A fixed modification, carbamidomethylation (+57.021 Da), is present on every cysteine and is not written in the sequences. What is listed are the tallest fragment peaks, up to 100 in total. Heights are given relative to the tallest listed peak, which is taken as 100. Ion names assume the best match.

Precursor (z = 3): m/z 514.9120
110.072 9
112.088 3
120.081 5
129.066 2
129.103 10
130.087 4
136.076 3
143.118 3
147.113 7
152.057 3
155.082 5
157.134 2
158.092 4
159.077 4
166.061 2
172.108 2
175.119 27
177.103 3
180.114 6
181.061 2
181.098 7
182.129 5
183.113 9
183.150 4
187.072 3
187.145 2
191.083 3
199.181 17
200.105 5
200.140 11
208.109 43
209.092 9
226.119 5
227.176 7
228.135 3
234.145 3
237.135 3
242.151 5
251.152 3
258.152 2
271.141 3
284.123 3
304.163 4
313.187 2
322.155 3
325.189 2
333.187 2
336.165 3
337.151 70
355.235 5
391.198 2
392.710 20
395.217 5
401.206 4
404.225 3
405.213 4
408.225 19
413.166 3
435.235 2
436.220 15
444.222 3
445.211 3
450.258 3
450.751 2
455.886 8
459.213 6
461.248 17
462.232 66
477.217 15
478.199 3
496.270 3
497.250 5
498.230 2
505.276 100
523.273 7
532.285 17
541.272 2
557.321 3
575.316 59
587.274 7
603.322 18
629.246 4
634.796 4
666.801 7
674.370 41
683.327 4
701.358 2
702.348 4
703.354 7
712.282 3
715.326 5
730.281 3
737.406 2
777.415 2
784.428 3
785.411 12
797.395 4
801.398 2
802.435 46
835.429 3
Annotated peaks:
- 175.119: y1
- 322.155: y2
- 459.213: y3
- 587.274: y4
- 801.398: y6
- 401.206: y6^2+
- 666.801: y11^2+
- 715.326: y12^2+
- 477.217: y12^3+
- 158.092: y1-17
- 395.217: y3-64
- 523.273: y4-64
- 683.327: y5-17
- 737.406: y6-64
- 634.796: y11-64^2+
- 183.150: a2
- 110.072: imm(H)
- 112.088: imm(R-17)
Rank 1: IPGEETDTIQHM(ox)R 90%
Calculated monoisotopic mass: 1541.7144 Da | Intensity explained: 13% | Source protein: Carnitine O-palmitoyltransferase 1, liver isoform (CPT1A, P50416) | Protein positions: 317-329 | Neutral mass: 1541.714 Da | Stretches of unproven order: G3-D7, T8-I9

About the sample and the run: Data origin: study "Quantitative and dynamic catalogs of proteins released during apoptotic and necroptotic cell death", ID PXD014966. The sample analysed here came from Homo sapiens. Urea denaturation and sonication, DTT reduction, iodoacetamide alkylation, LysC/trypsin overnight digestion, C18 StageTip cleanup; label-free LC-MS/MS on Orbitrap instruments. Experimental condition: time: 1 h; method: label-free. Protease: trypsin. Peptides were fragmented with HCD.